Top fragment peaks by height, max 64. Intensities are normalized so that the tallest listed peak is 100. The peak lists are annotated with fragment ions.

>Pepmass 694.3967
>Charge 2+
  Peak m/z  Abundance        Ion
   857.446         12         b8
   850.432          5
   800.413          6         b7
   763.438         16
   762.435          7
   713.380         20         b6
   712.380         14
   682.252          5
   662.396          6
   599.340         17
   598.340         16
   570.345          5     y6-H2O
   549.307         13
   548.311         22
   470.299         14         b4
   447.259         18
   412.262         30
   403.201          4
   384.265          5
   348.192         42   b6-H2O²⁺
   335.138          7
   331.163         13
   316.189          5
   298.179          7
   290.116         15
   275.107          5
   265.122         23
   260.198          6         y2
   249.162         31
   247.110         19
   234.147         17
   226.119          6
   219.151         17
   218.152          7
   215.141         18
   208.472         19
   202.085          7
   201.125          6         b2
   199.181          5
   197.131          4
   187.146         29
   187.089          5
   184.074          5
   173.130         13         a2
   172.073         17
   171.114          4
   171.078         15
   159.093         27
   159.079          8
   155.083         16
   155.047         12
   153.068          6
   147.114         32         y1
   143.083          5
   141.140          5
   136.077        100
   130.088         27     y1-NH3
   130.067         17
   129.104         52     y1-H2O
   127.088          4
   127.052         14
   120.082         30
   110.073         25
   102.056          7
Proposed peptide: ISRLQN(+0.98)SGAVTIK (50%) or ISRLQ(+0.98)NSGAVTIK (45%)
Localization is not certain.
Precursor neutral mass: 1386.779 Da

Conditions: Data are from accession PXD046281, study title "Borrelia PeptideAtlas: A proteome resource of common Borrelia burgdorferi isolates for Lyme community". Species sampled: Borreliella burgdorferi. Experimental condition: strain: B31; time: stationary phase; method: Q Exactive.